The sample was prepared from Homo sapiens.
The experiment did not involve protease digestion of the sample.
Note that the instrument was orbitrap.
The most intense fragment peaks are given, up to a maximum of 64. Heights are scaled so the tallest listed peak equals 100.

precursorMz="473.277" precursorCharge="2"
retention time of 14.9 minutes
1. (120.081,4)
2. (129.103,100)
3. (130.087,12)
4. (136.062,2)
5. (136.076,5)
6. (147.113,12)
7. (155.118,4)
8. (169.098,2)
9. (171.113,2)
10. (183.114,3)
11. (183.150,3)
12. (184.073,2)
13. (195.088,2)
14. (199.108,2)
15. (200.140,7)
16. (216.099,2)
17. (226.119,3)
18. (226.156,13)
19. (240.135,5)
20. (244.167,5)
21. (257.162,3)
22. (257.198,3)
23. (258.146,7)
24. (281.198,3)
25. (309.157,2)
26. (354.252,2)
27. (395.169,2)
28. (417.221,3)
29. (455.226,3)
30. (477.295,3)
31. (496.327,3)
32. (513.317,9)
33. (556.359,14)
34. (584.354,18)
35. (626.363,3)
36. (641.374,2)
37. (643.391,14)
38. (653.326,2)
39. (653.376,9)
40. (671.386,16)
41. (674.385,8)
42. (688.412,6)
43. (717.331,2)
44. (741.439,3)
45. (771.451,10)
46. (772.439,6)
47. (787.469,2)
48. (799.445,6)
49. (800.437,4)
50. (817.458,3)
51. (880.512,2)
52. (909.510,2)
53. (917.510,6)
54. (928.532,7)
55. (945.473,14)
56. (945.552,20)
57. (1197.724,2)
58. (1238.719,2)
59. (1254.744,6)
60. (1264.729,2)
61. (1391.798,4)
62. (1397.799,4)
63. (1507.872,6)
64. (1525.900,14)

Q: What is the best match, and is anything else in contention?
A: {"RVLSGASQK": "90%"}

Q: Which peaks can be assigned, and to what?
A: 129.10 (y_1-H2O), 945.55 (precursor), 584.35 (b_6), 671.39 (b_7), 556.36 (a_6), 643.39 (a_7), 147.11 (y_1), 130.09 (y_1-NH3), 771.45 (a_8), 653.38 (b_7-H2O), 513.32 (b_5), 258.15 (y_2-NH3), 799.45 (b_8), 257.16 (b_5(2+)), 216.10 (int SGA)